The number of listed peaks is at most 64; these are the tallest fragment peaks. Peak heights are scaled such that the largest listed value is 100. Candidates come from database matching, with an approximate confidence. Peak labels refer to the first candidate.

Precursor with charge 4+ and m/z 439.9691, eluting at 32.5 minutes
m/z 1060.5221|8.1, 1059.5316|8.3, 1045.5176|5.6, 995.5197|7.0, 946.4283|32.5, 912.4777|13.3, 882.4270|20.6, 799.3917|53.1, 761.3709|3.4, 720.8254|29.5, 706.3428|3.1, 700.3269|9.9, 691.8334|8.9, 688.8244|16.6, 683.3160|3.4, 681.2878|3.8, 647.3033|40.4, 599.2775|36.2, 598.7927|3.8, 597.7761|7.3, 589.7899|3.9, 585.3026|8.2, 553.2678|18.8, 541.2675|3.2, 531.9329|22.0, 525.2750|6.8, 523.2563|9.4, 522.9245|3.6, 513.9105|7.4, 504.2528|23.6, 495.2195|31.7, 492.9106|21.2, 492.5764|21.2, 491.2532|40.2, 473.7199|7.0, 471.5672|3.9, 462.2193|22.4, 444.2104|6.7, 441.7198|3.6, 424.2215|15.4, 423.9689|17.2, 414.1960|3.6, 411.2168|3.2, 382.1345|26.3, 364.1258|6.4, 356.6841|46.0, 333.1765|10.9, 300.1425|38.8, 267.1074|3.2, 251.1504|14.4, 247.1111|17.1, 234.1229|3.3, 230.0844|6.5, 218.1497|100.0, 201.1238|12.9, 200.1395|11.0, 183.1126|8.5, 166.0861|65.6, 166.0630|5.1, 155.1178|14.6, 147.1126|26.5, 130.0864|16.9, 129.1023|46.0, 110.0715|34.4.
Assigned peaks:
147.1126  y1
218.1497  y2
333.1765  y3
462.2193  y4
599.2775  y5
300.1425  y5²⁺
356.6841  y6²⁺
414.1960  y7²⁺
706.3428  y12²⁺
504.2528  y13³⁺
553.2678  y14³⁺
247.1111  b2
523.2563  b9²⁺
513.9105  b13³⁺
129.1023  y1-H2O
130.0864  y1-NH3
200.1395  y2-H2O
201.1238  y2-NH3
444.2104  y4-H2O
183.1126  b2-CH4SO
423.9689  precursor-CH4SO⁴⁺
251.1504  IH internal
267.1074  HE internal
364.1258  HED-H2O internal
382.1345  HED internal
495.2195  DIHE internal
110.0715  imm(H)
424.2215  precursor-CH4SO⁴⁺+i
Best hit: VM(ox)VDRELADIHEDAK
Est. probability: 0.99
Modifications: oxidation on M2; Elemental formula: C73H121N21O27S; Theoretical neutral mass: 1755.8461 Da; Bonds covered: 10 of 14; Taxon: Homo sapiens; Observed mass: 1755.847 Da

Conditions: This sample is of Homo sapiens origin. The sample was digested using trypsin. Frag. method: HCD.